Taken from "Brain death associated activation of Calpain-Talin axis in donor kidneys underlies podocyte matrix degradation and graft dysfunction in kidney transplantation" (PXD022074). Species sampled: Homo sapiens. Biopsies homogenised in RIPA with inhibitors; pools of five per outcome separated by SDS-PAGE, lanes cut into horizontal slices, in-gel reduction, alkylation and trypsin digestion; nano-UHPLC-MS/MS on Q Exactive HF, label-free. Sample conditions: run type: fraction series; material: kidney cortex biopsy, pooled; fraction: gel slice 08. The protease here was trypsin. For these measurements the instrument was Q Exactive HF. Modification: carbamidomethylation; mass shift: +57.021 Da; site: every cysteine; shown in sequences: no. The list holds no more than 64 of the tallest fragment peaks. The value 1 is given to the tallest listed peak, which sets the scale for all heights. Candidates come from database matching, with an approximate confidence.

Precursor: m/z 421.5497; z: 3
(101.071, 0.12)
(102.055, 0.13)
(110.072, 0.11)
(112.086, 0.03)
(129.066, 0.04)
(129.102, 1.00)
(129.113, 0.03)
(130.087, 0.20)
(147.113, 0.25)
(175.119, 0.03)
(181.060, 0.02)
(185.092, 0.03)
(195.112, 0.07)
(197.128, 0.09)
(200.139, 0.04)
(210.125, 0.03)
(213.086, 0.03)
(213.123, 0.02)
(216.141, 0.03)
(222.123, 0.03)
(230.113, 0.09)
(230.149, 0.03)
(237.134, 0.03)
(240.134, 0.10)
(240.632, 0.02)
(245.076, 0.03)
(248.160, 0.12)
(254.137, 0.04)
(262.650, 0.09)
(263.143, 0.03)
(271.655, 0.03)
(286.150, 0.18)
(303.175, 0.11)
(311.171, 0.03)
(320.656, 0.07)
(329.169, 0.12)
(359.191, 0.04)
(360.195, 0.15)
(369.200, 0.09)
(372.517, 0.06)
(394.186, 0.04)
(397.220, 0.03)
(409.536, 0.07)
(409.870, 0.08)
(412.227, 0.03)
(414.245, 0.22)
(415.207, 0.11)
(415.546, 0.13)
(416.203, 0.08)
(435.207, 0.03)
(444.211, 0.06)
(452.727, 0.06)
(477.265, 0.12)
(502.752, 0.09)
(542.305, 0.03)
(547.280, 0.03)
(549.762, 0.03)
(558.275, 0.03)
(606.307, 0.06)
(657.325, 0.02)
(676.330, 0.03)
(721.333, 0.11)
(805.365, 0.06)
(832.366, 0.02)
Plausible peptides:
1. REKQDETQTK | very high
Molecular formula: C50H87N17O21; Error: +0.8 ppm; Intensity explained: 62%; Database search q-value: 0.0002; Residues the ladder does not order: R1-E2
Fragment ions: immonium Q at 101.071, immonium E at 102.055, immonium R-NH3 at 112.086, y1-H2O at 129.102, a1 at 129.113, y1-NH3 at 130.087, y1 at 147.113, y2-H2O at 230.149, y2 at 248.160, b4-H2O^2+ at 262.650, b4-NH3^2+ at 263.143, b4^2+ at 271.655, b2 at 286.150, b5-NH3^2+ at 320.656, b5^2+ at 329.169, y3-NH3 at 359.191, b3-NH3 at 397.220, b3 at 414.245, parent-H2O^3+ at 415.546, b7-H2O^2+ at 435.207, b7^2+ at 444.211, y4 at 477.265, b4 at 542.305, b9-H2O^2+ at 549.762, y5 at 606.307, b5 at 657.325, y6 at 721.333, y7-NH3 at 832.366